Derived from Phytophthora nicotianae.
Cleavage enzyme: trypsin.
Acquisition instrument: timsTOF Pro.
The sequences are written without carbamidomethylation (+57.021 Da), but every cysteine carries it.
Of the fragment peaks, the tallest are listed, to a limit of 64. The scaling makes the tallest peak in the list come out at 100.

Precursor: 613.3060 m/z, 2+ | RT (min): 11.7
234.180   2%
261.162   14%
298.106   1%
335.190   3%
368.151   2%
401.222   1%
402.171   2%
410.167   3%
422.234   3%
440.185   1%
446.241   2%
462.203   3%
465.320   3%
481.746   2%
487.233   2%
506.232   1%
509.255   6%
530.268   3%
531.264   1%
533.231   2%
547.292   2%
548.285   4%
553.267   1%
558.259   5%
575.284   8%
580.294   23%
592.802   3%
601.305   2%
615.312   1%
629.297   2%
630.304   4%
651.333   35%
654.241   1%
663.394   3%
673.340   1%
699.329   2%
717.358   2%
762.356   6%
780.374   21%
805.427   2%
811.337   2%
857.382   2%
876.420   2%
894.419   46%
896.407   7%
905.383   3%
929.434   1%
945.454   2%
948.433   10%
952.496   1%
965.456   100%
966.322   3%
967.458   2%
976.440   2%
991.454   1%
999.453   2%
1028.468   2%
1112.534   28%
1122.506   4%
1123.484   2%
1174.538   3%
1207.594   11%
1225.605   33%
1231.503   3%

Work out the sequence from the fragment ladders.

Precursor m/z 613.3060 at 2+ works out to 1224.597 Da neutral mass.

The y-ion series, read from the C-terminus, with a start of 19.018 (water plus a proton):
y 335.190: +316.172 = an open gap
y 509.255: +174.065 = possibly S + S
y 580.294: +71.039 = A
y 651.333: +71.039 = A
y 780.374: +129.041 = E
y 894.419: +114.045 = N
y 965.456: +71.037 = A
y 1112.534: +147.078 = F
From the final y ion to the full peptide (MH+): 113.07 = L/I

The b series goes from the N-terminus, and its starting value is a proton (1.007):
b2 261.162: +260.155 = a gap that fits F + L/I (order open)
b4 446.241: +185.079 = a gap that fits A + N, or G + Q (order open)
b5 575.284: +129.043 = E
b7 717.358: +142.074 = possibly A + A

The steps fix LFANEAA[174.065][316.172], where a mass stands for residues that they leave open. L is written for L/I.

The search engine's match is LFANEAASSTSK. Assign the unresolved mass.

174.065 Da is SS, whose residues add up to 174.064.
316.172 Da is TSK, whose residues add up to 316.175.
The peptide's calculated mass is 1224.599 Da.

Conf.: 99%
Fragment matches: b2 261.162 | y3 335.190 | b4 446.241 | int. FANE 462.203 | y5 509.255 | a5 547.292 | b5-NH3 558.259 | b5 575.284 | y6 580.294 | b6-NH3 629.297 | y7 651.333 | b7 717.358 | y8 780.374 | y9 894.419 | y10-NH3 948.433 | y10 965.456 | y11 1112.534 | p 1225.605